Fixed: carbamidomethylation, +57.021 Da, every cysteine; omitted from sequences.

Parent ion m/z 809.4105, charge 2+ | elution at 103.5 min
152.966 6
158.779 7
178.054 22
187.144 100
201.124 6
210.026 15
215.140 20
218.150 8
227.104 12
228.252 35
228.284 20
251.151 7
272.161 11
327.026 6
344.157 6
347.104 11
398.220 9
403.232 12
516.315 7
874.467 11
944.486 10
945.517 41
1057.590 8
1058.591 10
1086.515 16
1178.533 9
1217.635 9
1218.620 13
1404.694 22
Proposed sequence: TIGECLADELINAAK
Confidence in the match: very high
Molecular formula: C68H116N18O25S
Order not fixed by the main ion series: T1-I2, L6-L10, N12-A13, A14-K15
Annotated peaks: 187.144 a2+, 201.124 y2-NH3+, 215.140 b2+, 218.150 y2+, 272.161 b3+, 347.104 int GEC, 403.232 y4+, 516.315 y5+, 1057.590 y10+, 1058.591 y10+ 13C, 1217.635 y11+

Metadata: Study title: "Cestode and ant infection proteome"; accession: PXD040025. The specimen is from Temnothorax nylanderi. The digest was prepared with trypsin. The mass spectrometer used was Q Exactive HF, with HCD as the fragmentation method.